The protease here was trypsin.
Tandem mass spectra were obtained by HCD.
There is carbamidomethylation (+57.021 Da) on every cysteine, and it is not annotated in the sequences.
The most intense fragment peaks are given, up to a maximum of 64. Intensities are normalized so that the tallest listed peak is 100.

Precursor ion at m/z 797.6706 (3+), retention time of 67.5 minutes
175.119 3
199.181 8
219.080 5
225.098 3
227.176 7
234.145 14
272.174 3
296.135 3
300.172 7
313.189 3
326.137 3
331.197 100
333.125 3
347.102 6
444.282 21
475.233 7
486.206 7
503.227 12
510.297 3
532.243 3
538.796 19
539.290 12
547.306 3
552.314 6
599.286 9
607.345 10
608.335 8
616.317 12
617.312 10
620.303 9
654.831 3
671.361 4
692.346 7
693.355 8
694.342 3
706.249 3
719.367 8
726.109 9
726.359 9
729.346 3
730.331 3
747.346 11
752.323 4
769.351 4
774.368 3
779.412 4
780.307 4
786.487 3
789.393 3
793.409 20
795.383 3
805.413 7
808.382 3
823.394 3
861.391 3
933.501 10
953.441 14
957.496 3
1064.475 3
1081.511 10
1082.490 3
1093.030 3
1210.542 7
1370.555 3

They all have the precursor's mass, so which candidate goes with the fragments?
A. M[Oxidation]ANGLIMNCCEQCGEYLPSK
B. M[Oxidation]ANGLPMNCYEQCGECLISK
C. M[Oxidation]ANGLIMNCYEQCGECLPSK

Select A (M[Oxidation]ANGLIMNCCEQCGEYLPSK). In terms of matched b and y ions, the counts are 15 for A, 4 for B and 10 for C.

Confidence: near certain, 99%
Fragment ions:
- 199.181: internal LI-CO
- 219.080: b2+
- 227.176: internal LI
- 234.145: y2+
- 313.189: y3-H2O+
- 331.197: y3+
- 333.125: b3+
- 347.102: internal CGE
- 444.282: y4+
- 475.233: a5+
- 486.206: b5-NH3+
- 503.227: b5+
- 532.243: y9-H2O++
- 552.314: b6-CH4SO+
- 599.286: b6-NH3+
- 607.345: y5+
- 616.317: b6+
- 719.367: y6-NH3+
- 729.346: b7-H2O+
- 730.331: b7-NH3+
- 747.346: b7+
- 793.409: y7+
- 861.391: b8+
- 953.441: y8+
- 1064.475: y9-NH3+
- 1081.511: y9+
- 1210.542: y10+
- 1370.555: y11+